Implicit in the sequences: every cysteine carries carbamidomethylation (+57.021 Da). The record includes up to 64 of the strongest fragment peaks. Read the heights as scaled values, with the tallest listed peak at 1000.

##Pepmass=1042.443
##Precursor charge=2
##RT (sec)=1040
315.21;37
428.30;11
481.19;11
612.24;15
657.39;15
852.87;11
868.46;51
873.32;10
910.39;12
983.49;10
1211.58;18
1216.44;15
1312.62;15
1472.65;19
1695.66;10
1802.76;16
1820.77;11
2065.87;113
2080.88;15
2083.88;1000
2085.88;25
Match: TYDTMCTNNDPNN(deam)NLPAK (35%) / TYDTMCTNNDPNNN(deam)LPAK (35%) / TYDTMCTNNDPN(deam)NNLPAK (30%)
Positional isomers that this scan does not fully resolve.
Precursor neutral mass: 2082.871 Da
Assigned peaks for the first candidate: 2083.88 parent, 868.46 y8, 315.21 y3, 1472.65 y13, 1211.58 y11, 1802.76 y16-NH3, 612.24 b5, 1312.62 y12, 1216.44 b10, 910.39 y16++, 852.87 y15++, 481.19 b4, 873.32 b7, 983.49 y9

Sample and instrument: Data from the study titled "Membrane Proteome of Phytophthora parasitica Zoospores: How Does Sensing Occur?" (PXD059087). The origin of the sample is Phytophthora nicotianae. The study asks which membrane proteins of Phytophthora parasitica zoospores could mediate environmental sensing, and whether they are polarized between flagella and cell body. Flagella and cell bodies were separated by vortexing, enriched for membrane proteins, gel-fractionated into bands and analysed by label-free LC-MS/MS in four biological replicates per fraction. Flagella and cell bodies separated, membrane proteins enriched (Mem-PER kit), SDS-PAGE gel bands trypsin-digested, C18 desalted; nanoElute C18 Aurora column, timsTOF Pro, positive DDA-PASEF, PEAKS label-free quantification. Sample details: material: zoospore flagella membrane fraction; time: zoospore stage; medium: V8 liquid medium, then 2% water agar for 7 days, zoospores released in water; extract: membrane-enriched (Mem-PER), SDS-PAGE gel band in-gel tryptic digest. Proteolysis was carried out with trypsin. Acquisition instrument: timsTOF Pro.